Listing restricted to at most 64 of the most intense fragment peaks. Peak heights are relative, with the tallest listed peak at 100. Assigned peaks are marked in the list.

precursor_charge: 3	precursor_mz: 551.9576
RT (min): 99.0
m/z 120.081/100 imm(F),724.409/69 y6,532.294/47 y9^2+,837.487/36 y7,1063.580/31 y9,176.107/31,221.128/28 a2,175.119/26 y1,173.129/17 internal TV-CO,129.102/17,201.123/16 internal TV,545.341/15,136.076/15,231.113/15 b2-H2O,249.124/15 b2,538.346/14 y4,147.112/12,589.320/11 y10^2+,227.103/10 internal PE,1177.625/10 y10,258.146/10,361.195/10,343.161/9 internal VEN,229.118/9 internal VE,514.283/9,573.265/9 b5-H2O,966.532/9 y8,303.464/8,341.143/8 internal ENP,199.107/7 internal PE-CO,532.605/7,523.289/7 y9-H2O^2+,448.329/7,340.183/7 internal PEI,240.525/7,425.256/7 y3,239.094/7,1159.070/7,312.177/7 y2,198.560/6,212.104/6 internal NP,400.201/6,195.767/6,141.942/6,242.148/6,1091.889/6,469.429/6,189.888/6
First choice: FTVENPEIGELLHR, probability 99%
Mods: none | Mass error: -0.8 ppm | Matched intensity: 72% | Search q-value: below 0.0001 | Protein match: Uncharacterized protein (BATR1942_16010, A0ABN3ZDC4) | Location: 11-24 | Protein's organism: Bacillus atrophaeus | Neutral mass: 1652.851 Da | Order taken from the database: F1-T2, V3-E4, G9-E10

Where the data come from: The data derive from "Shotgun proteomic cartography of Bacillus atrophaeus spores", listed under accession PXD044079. The material is from Bacillus atrophaeus ATCC 9372. Sample conditions: strain: ATCC 9372; material: spores; extract: SDS-PAGE single band, trypsin digest. The sample was digested using trypsin. Acquisition instrument: Q Exactive HF.